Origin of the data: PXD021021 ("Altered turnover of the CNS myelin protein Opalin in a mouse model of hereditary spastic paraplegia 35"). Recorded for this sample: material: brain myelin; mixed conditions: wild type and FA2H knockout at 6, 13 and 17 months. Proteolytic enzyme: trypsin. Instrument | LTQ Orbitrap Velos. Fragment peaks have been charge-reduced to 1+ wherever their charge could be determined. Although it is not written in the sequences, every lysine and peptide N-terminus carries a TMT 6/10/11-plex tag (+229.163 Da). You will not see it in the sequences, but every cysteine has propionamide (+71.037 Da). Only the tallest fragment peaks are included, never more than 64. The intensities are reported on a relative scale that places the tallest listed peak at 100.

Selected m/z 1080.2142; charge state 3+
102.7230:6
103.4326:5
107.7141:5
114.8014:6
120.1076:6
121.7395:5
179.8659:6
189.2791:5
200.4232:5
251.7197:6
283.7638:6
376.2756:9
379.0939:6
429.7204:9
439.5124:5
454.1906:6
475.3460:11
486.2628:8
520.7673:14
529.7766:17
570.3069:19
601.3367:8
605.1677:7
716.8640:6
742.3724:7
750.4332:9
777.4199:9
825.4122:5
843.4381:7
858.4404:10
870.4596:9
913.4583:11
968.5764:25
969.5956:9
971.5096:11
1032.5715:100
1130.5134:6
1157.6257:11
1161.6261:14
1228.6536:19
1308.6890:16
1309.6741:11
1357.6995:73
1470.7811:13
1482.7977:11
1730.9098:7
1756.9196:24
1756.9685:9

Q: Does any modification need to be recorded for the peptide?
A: Yes, it bears oxidation on M22.

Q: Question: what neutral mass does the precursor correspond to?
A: Applying (m/z − 1.00728) × 3 yields 3237.621 Da.

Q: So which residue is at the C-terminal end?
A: Lysine (K)

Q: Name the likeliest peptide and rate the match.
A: AYHEQLSVAEITNACFEPANQM[Oxidation]VK
Assignment confidence: 99%

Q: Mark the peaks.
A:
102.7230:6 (?)
103.4326:5 (?)
107.7141:5 (?)
114.8014:6 (?)
120.1076:6 (?)
121.7395:5 (?)
179.8659:6 (?)
189.2791:5 (?)
200.4232:5 (?)
251.7197:6 (?)
283.7638:6 (?)
376.2756:9 (y1)
379.0939:6 (?)
429.7204:9 (b5++)
439.5124:5 (?)
454.1906:6 (?)
475.3460:11 (y2)
486.2628:8 (b6++)
520.7673:14 (b7-H2O++)
529.7766:17 (b7++)
570.3069:19 (b8-H2O++)
601.3367:8 (b3)
605.1677:7 (?)
716.8640:6 (?)
742.3724:7 (?)
750.4332:9 (y4)
777.4199:9 (b12-H2O++)
825.4122:5 (y12-H2O++)
843.4381:7 (b13++)
858.4404:10 (b5)
870.4596:9 (b14-NH3++)
913.4583:11 (?)
968.5764:25 (y7-CH4SO)
969.5956:9 (?)
971.5096:11 (b6)
1032.5715:100 (y7)
1130.5134:6 (?)
1157.6257:11 (b8)
1161.6261:14 (y8)
1228.6536:19 (b9)
1308.6890:16 (y9)
1309.6741:11 (?)
1357.6995:73 (b10)
1470.7811:13 (b11)
1482.7977:11 (?)
1730.9098:7 (?)
1756.9196:24 (b14)
1756.9685:9 (?)